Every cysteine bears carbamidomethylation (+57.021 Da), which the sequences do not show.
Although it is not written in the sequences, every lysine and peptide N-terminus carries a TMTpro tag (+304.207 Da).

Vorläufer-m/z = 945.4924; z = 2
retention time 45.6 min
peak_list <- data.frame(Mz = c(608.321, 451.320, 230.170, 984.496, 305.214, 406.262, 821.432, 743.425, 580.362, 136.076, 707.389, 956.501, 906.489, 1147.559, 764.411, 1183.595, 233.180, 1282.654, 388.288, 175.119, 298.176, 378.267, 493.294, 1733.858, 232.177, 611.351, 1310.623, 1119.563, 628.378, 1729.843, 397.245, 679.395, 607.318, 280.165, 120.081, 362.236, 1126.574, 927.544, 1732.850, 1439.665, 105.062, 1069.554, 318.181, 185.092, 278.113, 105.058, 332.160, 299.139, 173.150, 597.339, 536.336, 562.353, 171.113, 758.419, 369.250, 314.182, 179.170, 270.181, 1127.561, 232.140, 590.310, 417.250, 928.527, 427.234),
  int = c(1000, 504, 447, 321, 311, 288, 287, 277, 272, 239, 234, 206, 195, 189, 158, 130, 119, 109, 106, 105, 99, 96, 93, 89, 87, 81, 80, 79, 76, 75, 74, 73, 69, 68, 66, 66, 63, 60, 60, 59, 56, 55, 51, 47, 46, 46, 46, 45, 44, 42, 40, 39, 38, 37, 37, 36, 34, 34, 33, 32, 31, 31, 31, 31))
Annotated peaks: 451.320 y1 +K, 580.362 y2 +E, 743.425 y3 +Y, 906.489 y4 +Y, 1069.554 y5 +Y, 1126.574 y6 +G, 1183.595 y7 +G, 1282.654 y8 +V, 406.262 b1 +T, 493.294 b2 +S, 608.321 b3 +D, 707.389 b4 +V, 764.411 b5 +G, 821.432 b6 +G, 984.496 b7 +Y, 1147.559 b8 +Y, 1310.623 b9 +Y, 1439.665 b10 +E, 562.353 y2-H2O, 590.310 b3-H2O, 378.267 a1, 679.395 a4, 956.501 a7, 1119.563 a8, 278.113 int GGY, 136.076 immonium Y, 305.214 tag ion
Ranked matches:
  TSDVGGYYYEK: 99%
PTMs: only the fixed ones
Calculated monoisotopic mass: 1888.9704 Da
Cleavages seen: 10 of 10
Protein: Microtubule-associated protein 1B (MAP1B, P46821)
Location: 1898-1908
Organism: Homo sapiens
Observed mass: 1888.970 Da

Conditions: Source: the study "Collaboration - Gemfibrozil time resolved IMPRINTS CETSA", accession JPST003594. Organism: Homo sapiens. Proteins were subjected to digestion with trypsin. For these measurements the instrument was Q Exactive and fragmentation was done by HCD.